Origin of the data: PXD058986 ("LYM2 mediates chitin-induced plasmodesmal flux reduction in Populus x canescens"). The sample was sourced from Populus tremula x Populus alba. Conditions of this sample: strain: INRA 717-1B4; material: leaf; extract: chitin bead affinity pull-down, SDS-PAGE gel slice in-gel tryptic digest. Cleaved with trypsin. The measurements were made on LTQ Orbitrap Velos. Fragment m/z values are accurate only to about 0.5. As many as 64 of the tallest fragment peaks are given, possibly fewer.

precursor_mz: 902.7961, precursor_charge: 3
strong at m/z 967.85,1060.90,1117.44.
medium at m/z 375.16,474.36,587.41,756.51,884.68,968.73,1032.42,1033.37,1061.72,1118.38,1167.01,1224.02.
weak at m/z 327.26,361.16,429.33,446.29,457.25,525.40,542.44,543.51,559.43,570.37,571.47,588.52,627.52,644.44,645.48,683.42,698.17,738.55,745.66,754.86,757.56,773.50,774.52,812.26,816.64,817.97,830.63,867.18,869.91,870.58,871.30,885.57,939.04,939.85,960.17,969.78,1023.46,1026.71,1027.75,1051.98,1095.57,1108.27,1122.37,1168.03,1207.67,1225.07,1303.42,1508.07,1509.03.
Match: IFNVLGEPVDDLGPVDTGTTSPIH[Carbamidomethyl]R, 55%; or IFNVLGEPVDDLGPVD[Carbamidomethyl]TGTTSPIHR, 5%; or other, 40%
The peaks do not settle the modification site.
Precursor neutral mass: 2705.366 Da
Fragment assignments (top candidate): 1060.90 (y20++); 967.85 (y18++); 1117.44 (y21++); 756.51 (b7-NH3); 1032.42 (y19++); 587.41 (b5); 474.36 (b4); 1167.01 (y22++); 1224.02 (y23++); 375.16 (b3); 773.50 (b7); 1023.46 (y19-NH3++ or y19-H2O++); 570.37 (b5-NH3); 757.56 (b7-NH3 13C); 870.58 (b8); 588.52 (b5 13C); 1026.71 (y9); 644.44 (b6); 559.43 (a5); 698.17 (y13++); 1027.75 (y9 13C)